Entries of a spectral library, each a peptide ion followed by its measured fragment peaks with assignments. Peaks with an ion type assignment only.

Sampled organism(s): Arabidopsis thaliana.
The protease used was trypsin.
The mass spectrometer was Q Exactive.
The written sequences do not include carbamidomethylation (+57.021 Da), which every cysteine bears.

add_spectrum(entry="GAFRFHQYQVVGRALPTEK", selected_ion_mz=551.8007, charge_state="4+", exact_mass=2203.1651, ms2=[
    (358.6822,26.4,"b6^2"),
    (422.7115,82.8,"b7^2"),
    (474.2592,23.1,"y4"),
    (485.7864,15.2,"y9^2"),
    (504.2514,32.2,"b8^2"),
    (535.3288,21.4,"y10^2"),
    (539.9552,16.2,"b14^3"),
    (547.5404,60.8,"p-17^4"),
    (568.2772,47.1,"b9^2"),
    (577.6506,27.3,"b15^3"),
    (590.8467,19.7,"y11-17^2"),
    (599.3573,31.9,"y11^2"),
    (643.6838,17.6,"b17^3"),
    (680.8817,53.0,"y12^2"),
    (692.7136,27.1,"y17^3"),
    (716.3633,100.0,"b6"),
    (736.4041,16.1,"y13-17^2"),
    (744.9194,22.0,"y13^2"),
    (844.4263,18.8,"b7"),
    (865.9655,61.0,"b15^2"),
    (956.0135,23.2,"b17-18^2"),
    (965.0210,21.8,"b17^2"),
    (970.5742,23.2,"y9"),
    (1069.6376,20.9,"y10")
])
P(correct): 99%

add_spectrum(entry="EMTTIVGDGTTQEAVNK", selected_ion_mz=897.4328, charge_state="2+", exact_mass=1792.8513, ms2=[
    (344.1295,5.1,"b3-18"),
    (445.1763,19.9,"b4-18"),
    (463.1853,6.0,"b4"),
    (548.2780,5.8,"a5"),
    (560.3099,5.1,"y5"),
    (576.2715,4.5,"b5"),
    (789.4238,6.6,"y7"),
    (947.4850,17.5,"y9"),
    (1062.5110,11.9,"y10"),
    (1101.5176,8.7,"y11-18"),
    (1119.5316,99.6,"y11"),
    (1200.5890,8.7,"y12-18"),
    (1218.6001,100.0,"y12"),
    (1331.6827,21.8,"y13"),
    (1432.7393,11.4,"y14"),
    (1533.7769,7.3,"y15")
])
P(correct): 99%